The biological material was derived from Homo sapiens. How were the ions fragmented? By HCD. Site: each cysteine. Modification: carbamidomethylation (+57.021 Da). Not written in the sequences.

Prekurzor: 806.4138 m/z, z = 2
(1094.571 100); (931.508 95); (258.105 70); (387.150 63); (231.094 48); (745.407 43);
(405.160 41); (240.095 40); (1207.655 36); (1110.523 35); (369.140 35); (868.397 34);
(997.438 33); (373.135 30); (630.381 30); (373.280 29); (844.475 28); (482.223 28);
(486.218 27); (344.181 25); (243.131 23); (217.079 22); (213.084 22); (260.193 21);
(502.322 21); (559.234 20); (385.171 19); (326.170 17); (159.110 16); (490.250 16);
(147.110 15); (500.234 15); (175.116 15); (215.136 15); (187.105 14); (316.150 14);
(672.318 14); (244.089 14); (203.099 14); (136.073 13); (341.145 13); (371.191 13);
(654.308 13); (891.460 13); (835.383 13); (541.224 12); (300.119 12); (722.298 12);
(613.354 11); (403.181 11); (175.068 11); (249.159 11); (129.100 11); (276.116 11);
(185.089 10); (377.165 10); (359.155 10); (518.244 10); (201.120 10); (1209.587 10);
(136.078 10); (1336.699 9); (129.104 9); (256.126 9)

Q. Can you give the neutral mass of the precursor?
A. By the relation M = (m/z − 1.00728) × 2, M is 1610.813 Da.

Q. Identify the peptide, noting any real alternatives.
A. SSTELYSVDQELLK, 90%

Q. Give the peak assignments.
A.
147.110 → y1+
175.068 → b2+
258.105 → b3-H2O+
260.193 → y2+
276.116 → b3+
326.170 → internal TEL-H2O
344.181 → internal TEL
371.191 → internal QEL
373.135 → internal DQE
373.280 → y3+
377.165 → a4+
387.150 → b4-H2O+
405.160 → b4+
486.218 → internal DQEL
490.250 → a5+
500.234 → b5-H2O+
502.322 → y4+
518.244 → b5+
613.354 → y5-NH3+
630.381 → y5+
745.407 → y6+
844.475 → y7+
931.508 → y8+
1094.571 → y9+
1207.655 → y10+
1336.699 → y11+

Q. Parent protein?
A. La-related protein 1 (LARP1, Q6PKG0), residues 391 to 404.

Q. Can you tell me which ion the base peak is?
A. The ion y9+ accounts for m/z 1094.571: the last 9 residues (YSVDQELLK), charge 1+.

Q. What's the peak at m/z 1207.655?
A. m/z 1207.655: y10+, the last 10 residues (LYSVDQELLK), charge 1+.

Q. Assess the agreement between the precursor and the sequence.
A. Theoretical m/z = 806.4092, thus error = +5.7 ppm.